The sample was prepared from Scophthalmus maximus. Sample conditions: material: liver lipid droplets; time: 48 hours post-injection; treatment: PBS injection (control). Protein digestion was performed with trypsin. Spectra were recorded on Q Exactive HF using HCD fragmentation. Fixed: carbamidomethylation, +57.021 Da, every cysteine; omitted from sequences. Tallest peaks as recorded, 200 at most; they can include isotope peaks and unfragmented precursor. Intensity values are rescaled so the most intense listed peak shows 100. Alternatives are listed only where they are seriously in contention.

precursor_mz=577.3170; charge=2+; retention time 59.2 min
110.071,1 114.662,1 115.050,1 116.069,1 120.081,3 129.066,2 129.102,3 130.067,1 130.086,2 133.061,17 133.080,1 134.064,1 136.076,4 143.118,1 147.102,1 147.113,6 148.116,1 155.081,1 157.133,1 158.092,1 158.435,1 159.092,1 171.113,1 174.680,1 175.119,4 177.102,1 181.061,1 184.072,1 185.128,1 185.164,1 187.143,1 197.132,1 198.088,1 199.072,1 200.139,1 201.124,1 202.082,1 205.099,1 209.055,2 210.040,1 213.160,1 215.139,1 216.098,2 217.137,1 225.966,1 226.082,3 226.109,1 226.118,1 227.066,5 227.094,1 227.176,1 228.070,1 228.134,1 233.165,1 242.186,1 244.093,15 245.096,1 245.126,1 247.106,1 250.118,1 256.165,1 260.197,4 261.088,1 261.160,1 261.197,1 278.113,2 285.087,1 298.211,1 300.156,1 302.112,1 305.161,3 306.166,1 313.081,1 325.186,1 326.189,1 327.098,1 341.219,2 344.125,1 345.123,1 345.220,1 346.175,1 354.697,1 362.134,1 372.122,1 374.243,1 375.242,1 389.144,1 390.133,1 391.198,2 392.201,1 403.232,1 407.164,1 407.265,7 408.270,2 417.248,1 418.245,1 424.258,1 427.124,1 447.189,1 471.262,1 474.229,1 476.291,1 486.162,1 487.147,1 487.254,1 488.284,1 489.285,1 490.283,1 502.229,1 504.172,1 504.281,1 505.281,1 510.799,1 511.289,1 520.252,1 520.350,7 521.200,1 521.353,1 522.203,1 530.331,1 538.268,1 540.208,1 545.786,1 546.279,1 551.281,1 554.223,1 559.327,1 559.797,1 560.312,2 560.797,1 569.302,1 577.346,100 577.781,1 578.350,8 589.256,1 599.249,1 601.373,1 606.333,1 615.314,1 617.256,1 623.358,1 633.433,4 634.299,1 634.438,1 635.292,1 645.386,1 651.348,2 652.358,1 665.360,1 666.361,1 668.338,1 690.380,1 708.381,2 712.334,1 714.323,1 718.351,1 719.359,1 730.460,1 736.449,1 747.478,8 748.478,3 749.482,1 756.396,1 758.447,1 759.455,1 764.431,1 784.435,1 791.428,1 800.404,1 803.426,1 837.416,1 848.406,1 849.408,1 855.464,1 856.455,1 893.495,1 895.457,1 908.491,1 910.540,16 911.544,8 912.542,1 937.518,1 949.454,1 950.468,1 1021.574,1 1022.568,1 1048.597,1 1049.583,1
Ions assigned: {"147.113": "y1+ +K", "260.197": "y2+ +L", "407.265": "y3+ +F", "520.350": "y4+ +L", "633.433": "y5+ +I", "747.478": "y6+ +N", "374.243": "y6++", "910.540": "y7+ +Y", "244.093": "b2+ +DQ", "521.200": "b4+ +YN", "129.102": "y1-H2O+", "130.086": "y1-NH3+", "242.186": "y2-H2O+", "1021.574": "y8-NH3+", "511.289": "y8-NH3++", "226.082": "b2-H2O+", "227.066": "b2-NH3+", "389.144": "b3-H2O+", "390.133": "b3-NH3+", "504.172": "b4-NH3+", "617.256": "b5-NH3+", "216.098": "a2+", "200.139": "internal NI-CO", "227.176": "internal IL", "228.134": "internal NI", "233.165": "internal LF-CO", "250.118": "internal YN-CO", "261.160": "internal LF", "278.113": "internal YN", "341.219": "internal NIL", "391.198": "internal YNI", "488.284": "internal NILF", "504.281": "internal YNIL", "120.081": "Imm-F", "136.076": "Imm-Y", "148.116": "y1+ iso1", "228.070": "b2-NH3+ iso1", "245.096": "b2+ iso1", "261.197": "y2+ iso1", "392.201": "internal YNI iso1", "408.270": "y3+ iso1", "489.285": "internal NILF iso1", "505.281": "internal YNIL iso1", "521.353": "y4+ iso1", "522.203": "b4+ iso1", "634.438": "y5+ iso1", "748.478": "y6+ iso1", "749.482": "y6+ iso2", "911.544": "y7+ iso1", "912.542": "y7+ iso2"}
Peptide: DQYNILFLK
Assignment confidence: 99%
Could also be: none
PTMs: none
Chemical formula: C55H84N12O15
Theoretical neutral mass: 1152.6179 Da
Mass error: +1.3 ppm
Matched intensity: 40%
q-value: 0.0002
Observed mass: 1152.619 Da
Order not shown by the fragments: D1-Q2